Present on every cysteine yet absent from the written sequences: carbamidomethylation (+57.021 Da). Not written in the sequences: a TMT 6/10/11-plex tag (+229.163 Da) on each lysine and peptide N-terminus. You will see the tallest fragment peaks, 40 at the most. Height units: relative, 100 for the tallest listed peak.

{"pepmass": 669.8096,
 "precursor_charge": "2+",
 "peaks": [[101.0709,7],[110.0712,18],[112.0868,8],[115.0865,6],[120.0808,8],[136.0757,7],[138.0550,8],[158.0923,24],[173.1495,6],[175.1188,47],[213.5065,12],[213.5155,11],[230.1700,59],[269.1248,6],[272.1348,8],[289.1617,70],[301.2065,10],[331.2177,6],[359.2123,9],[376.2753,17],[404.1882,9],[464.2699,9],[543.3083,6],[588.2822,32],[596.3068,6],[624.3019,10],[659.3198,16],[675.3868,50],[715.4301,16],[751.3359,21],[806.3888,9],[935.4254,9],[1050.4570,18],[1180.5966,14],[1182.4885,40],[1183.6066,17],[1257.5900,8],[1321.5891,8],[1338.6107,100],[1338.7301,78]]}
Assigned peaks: [(175.1188, "y1 +R"), (289.1617, "y3 +GG"), (404.1882, "y4 +D"), (751.3359, "y7 +AFE"), (359.2123, "b1 +E"), (588.2822, "b3 +ND"), (659.3198, "b4 +A"), (806.3888, "b5 +F"), (935.4254, "b6 +E"), (1050.4570, "b7 +D"), (158.0923, "y1-NH3"), (272.1348, "y3-NH3"), (331.2177, "a1"), (1338.6107, "precursor"), (112.0868, "R-NH3 immonium"), (120.0808, "F immonium"), (230.1700, "tag ion")]
Suggested sequence: ENDAFEDGGR
Posterior probability: 0.99
PTMs: only the fixed ones
Elemental formula: C52[13C]4H84N15[15N]O22
Matched intensity: 55%
Backbone bonds with an ion: 7 of 9
From protein: Optineurin (OPTN, Q96CV9)
Position in protein: 502-511
Taxon: Homo sapiens
Observed mass: 1337.605 Da
Stretches of unproven order: N2-D3

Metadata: In terms of species, the sample is from Homo sapiens. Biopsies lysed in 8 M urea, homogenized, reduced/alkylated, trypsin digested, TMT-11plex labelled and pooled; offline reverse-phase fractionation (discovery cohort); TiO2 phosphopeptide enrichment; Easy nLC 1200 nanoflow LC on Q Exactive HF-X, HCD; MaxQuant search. Experimental condition: material: esophageal biopsy; multiplexed: Barrett's esophagus, paired adjacent normal and non-Barrett's control biopsies. Peptides were produced with trypsin as the protease. The measurements were made on Q Exactive HF-X. Note that fragments of known charge are reported as if singly charged.